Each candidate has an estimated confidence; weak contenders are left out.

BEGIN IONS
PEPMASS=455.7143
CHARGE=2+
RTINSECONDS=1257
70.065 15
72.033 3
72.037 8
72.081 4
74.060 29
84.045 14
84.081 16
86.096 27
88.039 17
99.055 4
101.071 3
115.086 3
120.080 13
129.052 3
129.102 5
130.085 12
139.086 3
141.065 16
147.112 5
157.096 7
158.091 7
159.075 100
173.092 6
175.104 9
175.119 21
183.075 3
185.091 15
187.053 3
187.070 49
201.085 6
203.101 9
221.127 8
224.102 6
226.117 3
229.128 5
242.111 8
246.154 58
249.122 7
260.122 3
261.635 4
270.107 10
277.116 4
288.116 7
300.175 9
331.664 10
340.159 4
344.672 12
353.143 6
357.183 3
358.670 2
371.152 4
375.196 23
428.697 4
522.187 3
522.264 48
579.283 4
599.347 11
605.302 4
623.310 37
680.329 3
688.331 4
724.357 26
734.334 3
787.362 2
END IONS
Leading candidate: DATTFEAR
ID confidence: 99%
Formula: C38H59N11O15
Calculated monoisotopic mass: 909.4192 Da
Mass error: -5.7 ppm
Cleavages seen: 6 of 7
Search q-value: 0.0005
Source protein: Putative Heavy metal efflux system, membrane fusion protein (NITMOv2_2615, A0A0K2GDK0)
Marked peaks:
a2	159.075
y2	246.154
b2	187.070
y4	522.264
y5	623.310
T immonium	74.060
y6	724.357
y3	375.196
y1	175.119
a1	88.039
int. TT-H2O	185.091
E-H2O immonium	84.045
F immonium	120.080
b3-H2O	270.107
int. TT	203.101
int. TF-CO	221.127
y1-NH3	158.091
int. TF	249.122
b3	288.116
int. EA	201.085
int. AT	173.092
y2-NH3	229.128
int. FE	277.116
y5-H2O	605.302
b4-H2O	371.152
y4++	261.635
int. EA-H2O	183.075
y3-H2O	357.183
a3	260.122

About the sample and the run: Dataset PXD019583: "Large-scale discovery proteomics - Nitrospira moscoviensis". The specimen is from Nitrospira moscoviensis. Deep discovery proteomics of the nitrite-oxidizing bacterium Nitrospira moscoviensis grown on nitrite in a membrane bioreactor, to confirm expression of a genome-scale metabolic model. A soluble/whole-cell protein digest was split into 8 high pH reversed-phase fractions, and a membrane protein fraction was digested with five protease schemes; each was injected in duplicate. Experimental condition: run type: fraction series; strain: M-1; genome: NZ_CP011801.1; material: cells; medium: NOB mineral salts medium with nitrite; setting: membrane bioreactor, steady state; extract: soluble protein fraction, high pH reversed-phase fractionated; fraction: high pH fraction 1. Digestion of the proteins employed trypsin. MS instrument: Q Exactive.